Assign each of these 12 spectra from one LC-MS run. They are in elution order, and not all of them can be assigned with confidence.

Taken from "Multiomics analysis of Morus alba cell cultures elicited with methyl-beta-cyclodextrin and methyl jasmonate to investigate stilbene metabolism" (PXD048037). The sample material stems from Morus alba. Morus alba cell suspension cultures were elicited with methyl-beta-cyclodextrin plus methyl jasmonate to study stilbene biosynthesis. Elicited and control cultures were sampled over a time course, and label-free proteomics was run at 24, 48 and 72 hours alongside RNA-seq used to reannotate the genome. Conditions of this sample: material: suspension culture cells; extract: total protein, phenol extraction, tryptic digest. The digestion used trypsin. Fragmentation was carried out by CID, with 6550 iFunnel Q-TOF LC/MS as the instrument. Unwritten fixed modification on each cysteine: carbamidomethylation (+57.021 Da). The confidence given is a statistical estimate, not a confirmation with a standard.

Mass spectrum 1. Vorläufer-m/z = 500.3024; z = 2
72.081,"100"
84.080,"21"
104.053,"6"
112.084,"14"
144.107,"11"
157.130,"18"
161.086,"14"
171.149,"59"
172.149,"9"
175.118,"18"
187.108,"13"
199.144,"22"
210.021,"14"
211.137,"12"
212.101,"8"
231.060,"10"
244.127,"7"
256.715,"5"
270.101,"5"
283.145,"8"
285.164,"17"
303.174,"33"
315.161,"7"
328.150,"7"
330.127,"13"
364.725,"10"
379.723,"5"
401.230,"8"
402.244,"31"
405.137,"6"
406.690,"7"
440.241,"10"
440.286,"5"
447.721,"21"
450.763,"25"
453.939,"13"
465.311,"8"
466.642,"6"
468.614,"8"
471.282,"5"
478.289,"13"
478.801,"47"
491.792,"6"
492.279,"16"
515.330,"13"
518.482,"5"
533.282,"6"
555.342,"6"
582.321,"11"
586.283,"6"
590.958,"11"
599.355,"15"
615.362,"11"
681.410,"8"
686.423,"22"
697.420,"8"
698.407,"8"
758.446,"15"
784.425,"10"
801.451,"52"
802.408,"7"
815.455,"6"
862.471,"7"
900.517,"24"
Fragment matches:
y1 175.118
y3 303.174
y4 402.244
y5 515.330
y6 686.423
y7 801.451
y7++ 401.230
y8 900.517
y8++ 450.763
b2 199.144
b6 697.420
y3-H2O 285.164
y7-NH3 784.425
a2 171.149
p-NH3++ 491.792
Imm-V 72.081
Proposed peptide: VVDK(+43.01)LVGAR
Probability: 90%

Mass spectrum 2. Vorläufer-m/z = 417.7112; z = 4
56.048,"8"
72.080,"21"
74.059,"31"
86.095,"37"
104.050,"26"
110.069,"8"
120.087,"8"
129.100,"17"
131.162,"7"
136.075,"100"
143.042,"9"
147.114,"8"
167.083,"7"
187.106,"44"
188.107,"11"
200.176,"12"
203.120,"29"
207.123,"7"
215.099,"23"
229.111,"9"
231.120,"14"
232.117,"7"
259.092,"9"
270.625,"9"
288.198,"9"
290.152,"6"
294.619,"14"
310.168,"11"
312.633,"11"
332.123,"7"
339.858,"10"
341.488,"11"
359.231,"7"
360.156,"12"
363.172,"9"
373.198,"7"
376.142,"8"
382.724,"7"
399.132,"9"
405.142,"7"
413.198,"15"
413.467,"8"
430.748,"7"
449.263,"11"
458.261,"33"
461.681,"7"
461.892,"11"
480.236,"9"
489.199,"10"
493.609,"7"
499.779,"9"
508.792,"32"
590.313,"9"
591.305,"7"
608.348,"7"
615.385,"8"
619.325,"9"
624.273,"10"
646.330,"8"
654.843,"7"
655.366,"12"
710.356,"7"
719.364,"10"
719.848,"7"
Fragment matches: no ion series assigned
Proposed peptide: unassigned

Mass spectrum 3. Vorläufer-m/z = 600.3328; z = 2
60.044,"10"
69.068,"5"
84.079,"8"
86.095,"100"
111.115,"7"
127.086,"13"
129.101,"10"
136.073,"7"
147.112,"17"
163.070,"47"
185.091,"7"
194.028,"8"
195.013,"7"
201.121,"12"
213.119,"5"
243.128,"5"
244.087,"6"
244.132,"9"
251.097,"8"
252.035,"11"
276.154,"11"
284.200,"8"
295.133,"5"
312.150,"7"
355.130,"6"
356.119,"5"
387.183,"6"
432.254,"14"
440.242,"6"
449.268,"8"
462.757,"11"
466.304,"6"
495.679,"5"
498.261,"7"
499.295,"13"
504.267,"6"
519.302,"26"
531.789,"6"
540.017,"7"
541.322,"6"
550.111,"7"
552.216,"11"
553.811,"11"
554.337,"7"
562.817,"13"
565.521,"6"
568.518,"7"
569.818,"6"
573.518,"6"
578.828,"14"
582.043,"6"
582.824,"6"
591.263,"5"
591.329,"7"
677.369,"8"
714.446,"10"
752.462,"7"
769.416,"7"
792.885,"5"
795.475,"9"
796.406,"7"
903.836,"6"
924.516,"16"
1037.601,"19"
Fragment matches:
y2 163.070
y3 276.154
b4 440.242
b7 795.475
b8 924.516
b8++ 462.757
b9 1037.601
b9++ 519.302
b10++ 562.817
y4-H2O 387.183
b10-H2O++ 553.811
p-H2O++ 591.329
IS internal 201.121
Imm-S 60.044
Imm-K-NH3 84.079
Imm-L/I 86.095
Proposed peptide: KPDVK(+43.01)AIEISG
Probability: 85%

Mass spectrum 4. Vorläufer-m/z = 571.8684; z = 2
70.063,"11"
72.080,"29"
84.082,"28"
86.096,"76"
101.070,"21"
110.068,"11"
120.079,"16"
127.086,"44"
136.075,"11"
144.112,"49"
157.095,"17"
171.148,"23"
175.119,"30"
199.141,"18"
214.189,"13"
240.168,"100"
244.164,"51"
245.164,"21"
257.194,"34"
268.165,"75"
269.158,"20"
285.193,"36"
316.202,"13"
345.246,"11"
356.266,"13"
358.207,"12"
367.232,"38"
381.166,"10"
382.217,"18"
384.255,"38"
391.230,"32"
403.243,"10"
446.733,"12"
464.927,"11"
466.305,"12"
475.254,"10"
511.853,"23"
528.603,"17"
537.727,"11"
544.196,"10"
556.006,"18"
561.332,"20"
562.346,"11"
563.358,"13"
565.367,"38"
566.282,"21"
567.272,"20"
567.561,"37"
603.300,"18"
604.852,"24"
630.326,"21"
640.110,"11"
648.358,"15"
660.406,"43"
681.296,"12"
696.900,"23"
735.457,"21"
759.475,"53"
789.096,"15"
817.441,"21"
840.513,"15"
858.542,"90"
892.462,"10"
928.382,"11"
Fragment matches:
y2 244.164
y3 391.230
y5 561.332
y6 660.406
y7 759.475
y8 858.542
b2 285.193
b3 384.255
b2-NH3 268.165
b3-NH3 367.232
b4-NH3 466.305
b5-NH3 565.367
a1 144.112
a2 257.194
a3 356.266
p-NH3++ 563.358
VG internal 157.095
VV-CO internal 171.148
VV internal 199.141
Imm-P 70.063
Imm-V 72.080
Imm-L/I 86.096
Imm-F 120.079
Proposed peptide: K(+43.01)IVVVGIFPK
Probability: 90%

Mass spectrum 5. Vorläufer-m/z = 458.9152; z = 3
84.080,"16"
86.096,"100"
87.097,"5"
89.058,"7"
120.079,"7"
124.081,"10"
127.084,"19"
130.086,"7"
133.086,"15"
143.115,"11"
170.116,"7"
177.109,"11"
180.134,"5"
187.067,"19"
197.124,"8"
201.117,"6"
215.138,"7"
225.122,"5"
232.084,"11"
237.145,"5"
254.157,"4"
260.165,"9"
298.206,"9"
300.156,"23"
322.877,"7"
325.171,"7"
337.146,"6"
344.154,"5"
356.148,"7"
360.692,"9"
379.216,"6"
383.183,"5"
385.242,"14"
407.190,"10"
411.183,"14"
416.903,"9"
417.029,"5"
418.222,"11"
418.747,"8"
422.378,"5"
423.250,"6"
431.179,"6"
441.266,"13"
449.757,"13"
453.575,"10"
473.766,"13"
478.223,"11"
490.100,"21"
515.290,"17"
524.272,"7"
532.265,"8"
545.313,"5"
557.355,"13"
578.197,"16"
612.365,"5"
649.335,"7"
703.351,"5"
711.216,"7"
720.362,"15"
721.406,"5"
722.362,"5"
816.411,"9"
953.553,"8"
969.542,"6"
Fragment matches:
y3 407.190
y5 649.335
y5++ 325.171
y6 720.362
y6++ 360.692
y8++ 473.766
b3 300.156
y1-NH3 130.086
y6-NH3 703.351
b2-H2O 225.122
b4-H2O 411.183
b5-H2O 524.272
a2 215.138
Imm-K-NH3 84.080
Imm-L/I 86.096
Proposed peptide: EIGELIAK(+43.01)AMEK
Probability: 30%
Lower-ranked matches: EIGELIAKAMEK(+43.01) (10%)
Localization is not certain.

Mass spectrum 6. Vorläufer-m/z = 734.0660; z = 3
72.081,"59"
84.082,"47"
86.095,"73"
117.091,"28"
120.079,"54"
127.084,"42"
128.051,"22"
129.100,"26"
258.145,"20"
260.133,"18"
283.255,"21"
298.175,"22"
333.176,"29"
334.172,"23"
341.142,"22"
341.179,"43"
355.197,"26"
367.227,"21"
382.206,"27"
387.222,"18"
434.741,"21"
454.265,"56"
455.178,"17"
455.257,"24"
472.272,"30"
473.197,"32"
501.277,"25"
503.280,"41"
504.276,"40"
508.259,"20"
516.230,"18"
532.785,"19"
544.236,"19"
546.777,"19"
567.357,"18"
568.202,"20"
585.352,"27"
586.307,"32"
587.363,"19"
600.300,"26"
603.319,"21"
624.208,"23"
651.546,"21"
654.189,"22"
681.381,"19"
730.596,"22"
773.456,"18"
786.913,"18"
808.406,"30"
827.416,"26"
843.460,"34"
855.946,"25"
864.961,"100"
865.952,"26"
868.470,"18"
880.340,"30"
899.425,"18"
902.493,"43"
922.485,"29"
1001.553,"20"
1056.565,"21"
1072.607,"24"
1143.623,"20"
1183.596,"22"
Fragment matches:
y3 333.176
y5 503.280
y7 773.456
y8 902.493
y9 1001.553
y9++ 501.277
y10 1072.607
y11 1143.623
y17++ 808.406
y18++ 864.961
b3 258.145
b5 472.272
b6 585.352
y18-H2O++ 855.946
b4-H2O 341.179
b5-H2O 454.265
b6-H2O 567.357
b8-H2O 681.381
a2 129.100
Imm-V 72.081
Imm-K-NH3 84.082
Imm-L/I 86.095
Proposed peptide: GVTTIIGGGDSVAAVEK(+43.01)VGLADK
Probability: 35%

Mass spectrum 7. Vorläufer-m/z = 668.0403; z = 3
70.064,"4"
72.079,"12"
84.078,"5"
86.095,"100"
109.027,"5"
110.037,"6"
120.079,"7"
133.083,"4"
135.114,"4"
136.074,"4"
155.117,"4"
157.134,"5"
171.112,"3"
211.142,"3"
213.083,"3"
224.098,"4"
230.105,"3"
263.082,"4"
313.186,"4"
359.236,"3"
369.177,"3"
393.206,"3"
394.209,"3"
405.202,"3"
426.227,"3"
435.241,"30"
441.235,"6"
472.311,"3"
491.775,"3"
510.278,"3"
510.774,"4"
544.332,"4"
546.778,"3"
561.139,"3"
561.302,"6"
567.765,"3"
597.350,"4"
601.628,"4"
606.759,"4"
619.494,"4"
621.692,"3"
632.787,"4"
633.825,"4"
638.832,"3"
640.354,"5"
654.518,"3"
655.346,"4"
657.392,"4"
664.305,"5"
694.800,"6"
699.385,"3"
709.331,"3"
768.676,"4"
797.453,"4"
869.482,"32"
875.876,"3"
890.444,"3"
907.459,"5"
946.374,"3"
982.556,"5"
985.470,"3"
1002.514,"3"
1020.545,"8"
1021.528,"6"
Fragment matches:
y3 359.236
y6 657.392
y8 869.482
y8++ 435.241
y9 982.556
y9++ 491.775
b8 907.459
b9 1020.545
b9++ 510.774
b4-H2O 441.235
b9-H2O 1002.514
GI internal 171.112
IP internal 211.142
Imm-P 70.064
Imm-V 72.079
Imm-L/I 86.095
Imm-Y 136.074
Proposed peptide: SISK(+43.01)AYDVLIPDQGIALR
Probability: 20%
Lower-ranked matches: (+43.01)-SISKAYDVLIPDQGIALR (10%)
Localization is not certain.

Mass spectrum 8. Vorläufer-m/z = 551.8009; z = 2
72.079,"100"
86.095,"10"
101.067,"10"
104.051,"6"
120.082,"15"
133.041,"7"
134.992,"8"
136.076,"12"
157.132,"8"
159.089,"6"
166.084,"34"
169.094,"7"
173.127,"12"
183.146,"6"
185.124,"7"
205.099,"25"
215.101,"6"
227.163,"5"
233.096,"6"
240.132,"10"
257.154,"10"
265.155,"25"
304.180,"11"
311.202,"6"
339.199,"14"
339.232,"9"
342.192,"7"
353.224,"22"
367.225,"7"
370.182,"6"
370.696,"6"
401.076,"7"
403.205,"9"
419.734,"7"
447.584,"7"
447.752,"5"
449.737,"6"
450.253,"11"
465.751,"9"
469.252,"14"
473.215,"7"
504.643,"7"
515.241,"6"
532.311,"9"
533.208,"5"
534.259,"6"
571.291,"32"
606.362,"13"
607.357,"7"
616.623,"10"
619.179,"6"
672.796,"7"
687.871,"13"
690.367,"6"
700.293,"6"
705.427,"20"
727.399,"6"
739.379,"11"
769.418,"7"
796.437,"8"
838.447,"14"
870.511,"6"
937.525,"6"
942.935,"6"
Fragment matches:
y1 166.084
y2 265.155
y5 532.311
y9 870.511
b2 233.096
b6 571.291
b8 739.379
b9 838.447
b10 937.525
a2 205.099
PAA internal 240.132
Imm-V 72.079
Imm-M 104.051
Imm-F 120.082
Proposed peptide: TMPAAVPAVVF
Probability: 95%

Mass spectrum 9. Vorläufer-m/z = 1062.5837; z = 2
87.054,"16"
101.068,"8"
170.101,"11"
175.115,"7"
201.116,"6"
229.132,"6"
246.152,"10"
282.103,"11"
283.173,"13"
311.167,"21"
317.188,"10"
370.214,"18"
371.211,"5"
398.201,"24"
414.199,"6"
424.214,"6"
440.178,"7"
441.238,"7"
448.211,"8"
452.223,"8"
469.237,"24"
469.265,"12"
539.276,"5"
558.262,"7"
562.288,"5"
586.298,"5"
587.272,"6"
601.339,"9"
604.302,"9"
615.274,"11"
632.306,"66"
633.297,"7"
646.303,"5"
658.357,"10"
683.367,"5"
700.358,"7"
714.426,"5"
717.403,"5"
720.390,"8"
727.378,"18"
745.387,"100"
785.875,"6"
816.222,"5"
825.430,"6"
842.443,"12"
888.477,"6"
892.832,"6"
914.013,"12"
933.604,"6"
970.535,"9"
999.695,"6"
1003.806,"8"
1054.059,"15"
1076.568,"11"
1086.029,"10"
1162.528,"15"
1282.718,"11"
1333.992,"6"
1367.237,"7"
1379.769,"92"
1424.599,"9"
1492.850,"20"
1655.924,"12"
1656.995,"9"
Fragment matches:
y2 246.152
y3 317.188
y6 601.339
y7 714.426
y13 1282.718
y14 1379.769
y15 1492.850
y16 1655.924
y19++ 970.535
b4 398.201
b5 469.237
b6 632.306
b7 745.387
b8 842.443
y2-NH3 229.132
b6-NH3 615.274
b7-H2O 727.378
a6 604.302
p-NH3++ 1054.059
PNVAYL internal 658.357
Imm-N 87.054
Proposed peptide: SPNVAYLPGGNNLLLGLNAGR(+14.02)
Probability: 80%

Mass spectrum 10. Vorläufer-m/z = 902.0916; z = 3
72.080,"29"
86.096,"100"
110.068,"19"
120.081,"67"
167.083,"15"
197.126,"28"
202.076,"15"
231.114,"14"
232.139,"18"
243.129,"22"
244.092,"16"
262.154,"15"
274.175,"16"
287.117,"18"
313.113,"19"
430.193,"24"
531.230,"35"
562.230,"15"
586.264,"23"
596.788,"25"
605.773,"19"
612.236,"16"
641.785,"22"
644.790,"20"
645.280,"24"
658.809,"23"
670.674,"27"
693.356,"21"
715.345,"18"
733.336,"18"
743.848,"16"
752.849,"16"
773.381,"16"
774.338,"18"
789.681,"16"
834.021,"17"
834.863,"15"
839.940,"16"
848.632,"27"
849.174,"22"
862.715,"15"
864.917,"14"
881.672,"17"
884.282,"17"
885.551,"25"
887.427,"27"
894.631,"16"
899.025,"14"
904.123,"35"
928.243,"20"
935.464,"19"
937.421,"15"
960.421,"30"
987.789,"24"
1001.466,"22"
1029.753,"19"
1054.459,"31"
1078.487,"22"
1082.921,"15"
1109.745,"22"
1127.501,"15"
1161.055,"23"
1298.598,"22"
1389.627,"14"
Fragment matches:
y2 287.117
y5 645.280
y8 960.421
b7 774.338
b8 887.427
b9 1001.466
b12++ 658.809
b13++ 715.345
b12-H2O 1298.598
NESV internal 430.193
Imm-V 72.080
Imm-L/I 86.096
Imm-F 120.081
Proposed peptide: GHSYSEIINESVIESVDSLNPFMH
Probability: 90%

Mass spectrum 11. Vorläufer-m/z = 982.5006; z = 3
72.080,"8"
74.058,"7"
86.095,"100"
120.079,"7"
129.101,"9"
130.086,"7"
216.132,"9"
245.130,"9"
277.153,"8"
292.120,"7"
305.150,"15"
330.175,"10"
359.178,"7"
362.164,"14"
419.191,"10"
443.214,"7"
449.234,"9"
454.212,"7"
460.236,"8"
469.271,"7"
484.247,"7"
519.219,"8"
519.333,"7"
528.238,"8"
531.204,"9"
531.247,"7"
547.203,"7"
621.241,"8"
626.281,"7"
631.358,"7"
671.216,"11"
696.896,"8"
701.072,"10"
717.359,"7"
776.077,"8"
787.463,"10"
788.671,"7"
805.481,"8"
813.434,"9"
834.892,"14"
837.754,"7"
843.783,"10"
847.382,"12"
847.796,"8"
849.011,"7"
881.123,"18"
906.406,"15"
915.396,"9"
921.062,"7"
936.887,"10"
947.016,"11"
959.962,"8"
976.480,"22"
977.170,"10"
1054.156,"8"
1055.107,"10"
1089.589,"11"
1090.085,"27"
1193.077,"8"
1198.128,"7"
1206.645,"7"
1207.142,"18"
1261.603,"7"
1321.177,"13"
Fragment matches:
y5 449.234
y17++ 947.016
y20++ 1089.589
y22++ 1206.645
y25+++ 881.123
b2 305.150
b4 419.191
b6 621.241
b15++ 834.892
b24++ 1321.177
y1-H2O 129.101
y1-NH3 130.086
y22-NH3++ 1198.128
a2 277.153
Imm-L/I 86.095
Imm-F 120.079
y20++ isotope 1090.085
y22++ isotope 1207.142
Proposed peptide: (+27.99)-YLGGDSFTLADLHHLPTIQYLLGSSAK
Probability: 35%

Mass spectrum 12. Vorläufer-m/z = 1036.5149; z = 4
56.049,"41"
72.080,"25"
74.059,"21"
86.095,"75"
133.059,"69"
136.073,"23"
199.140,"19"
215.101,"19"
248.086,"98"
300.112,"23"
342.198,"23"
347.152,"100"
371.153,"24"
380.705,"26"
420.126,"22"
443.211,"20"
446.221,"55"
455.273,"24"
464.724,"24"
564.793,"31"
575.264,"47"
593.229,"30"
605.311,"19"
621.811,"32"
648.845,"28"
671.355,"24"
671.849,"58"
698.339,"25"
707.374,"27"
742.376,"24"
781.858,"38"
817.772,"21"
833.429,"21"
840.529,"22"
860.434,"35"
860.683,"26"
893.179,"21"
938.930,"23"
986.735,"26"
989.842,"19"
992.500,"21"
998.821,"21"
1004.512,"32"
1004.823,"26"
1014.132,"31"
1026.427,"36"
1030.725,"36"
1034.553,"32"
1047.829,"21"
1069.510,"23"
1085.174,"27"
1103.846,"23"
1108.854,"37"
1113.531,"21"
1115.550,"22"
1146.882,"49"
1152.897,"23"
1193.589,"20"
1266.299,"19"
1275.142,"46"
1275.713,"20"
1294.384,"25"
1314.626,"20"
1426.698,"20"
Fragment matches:
y1 133.059
y2 248.086
y3 347.152
y4 446.221
y5 575.264
b5 605.311
b11++ 564.793
b12++ 621.811
b13++ 671.355
b15++ 742.376
b25++ 1275.142
b29+++ 1004.512
b36+++ 1266.299
y10-NH3 1115.550
b14-NH3++ 698.339
b17-H2O++ 833.429
IEV internal 342.198
APSN(+0.98) internal 371.153
EVVD internal 443.211
Imm-V 72.080
Imm-T 74.059
Imm-L/I 86.095
Imm-Y 136.073
Proposed peptide: FRSDVPQGGLANVAATVMNLHGLEAPSN(+0.98)YETTLIEVVDN
Probability: 50%
Lower-ranked matches: FRSDVPQGGLANVAATVMNLHGLEAPSNYETTLIEVVDN isolated at M+1 (15%); FRSDVPQGGLANVAATVMN(+0.98)LHGLEAPSNYETTLIEVVDN (10%)